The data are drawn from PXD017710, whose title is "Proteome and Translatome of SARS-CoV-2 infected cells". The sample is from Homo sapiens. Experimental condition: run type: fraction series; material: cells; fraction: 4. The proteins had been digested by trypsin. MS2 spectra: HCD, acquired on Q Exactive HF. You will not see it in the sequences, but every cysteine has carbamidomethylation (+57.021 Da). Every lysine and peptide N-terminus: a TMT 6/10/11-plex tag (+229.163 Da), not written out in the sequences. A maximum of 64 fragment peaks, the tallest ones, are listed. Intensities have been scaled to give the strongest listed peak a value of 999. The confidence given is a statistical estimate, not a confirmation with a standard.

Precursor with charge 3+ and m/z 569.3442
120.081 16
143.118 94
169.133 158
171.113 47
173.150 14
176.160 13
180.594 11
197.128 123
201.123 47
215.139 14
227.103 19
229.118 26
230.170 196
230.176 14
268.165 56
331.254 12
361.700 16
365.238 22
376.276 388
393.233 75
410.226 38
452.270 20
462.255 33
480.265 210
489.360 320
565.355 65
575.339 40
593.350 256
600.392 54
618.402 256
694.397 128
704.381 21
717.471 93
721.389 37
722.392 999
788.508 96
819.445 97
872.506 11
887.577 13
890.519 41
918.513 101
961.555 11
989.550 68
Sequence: YSLEPVAVELK, near certain
Matched intensity: 96%; Cleavages seen: 10 of 10; From protein: Phosphoglycerate kinase 1 (PGK1, P00558)
Peak annotations:
120.081 16 n/a
143.118 94 internal VA-CO
169.133 158 internal PV-CO
171.113 47 internal VA
173.150 14 n/a
176.160 13 n/a
180.594 11 n/a
197.128 123 internal PV
201.123 47 internal SL
215.139 14 n/a
227.103 19 internal EP
229.118 26 internal VE
230.170 196 whole tag
230.176 14 n/a
268.165 56 internal PVA
331.254 12 n/a
361.700 16 n/a
365.238 22 a1
376.276 388 y1
393.233 75 b1
410.226 38 n/a
452.270 20 a2
462.255 33 b2-H2O
480.265 210 b2
489.360 320 y2
565.355 65 a3
575.339 40 b3-H2O
593.350 256 b3
600.392 54 y3-H2O
618.402 256 y3
694.397 128 a4
704.381 21 b4-H2O
717.471 93 y4
721.389 37 n/a
722.392 999 b4
788.508 96 y5
819.445 97 b5
872.506 11 n/a
887.577 13 y6
890.519 41 a6
918.513 101 b6
961.555 11 a7
989.550 68 b7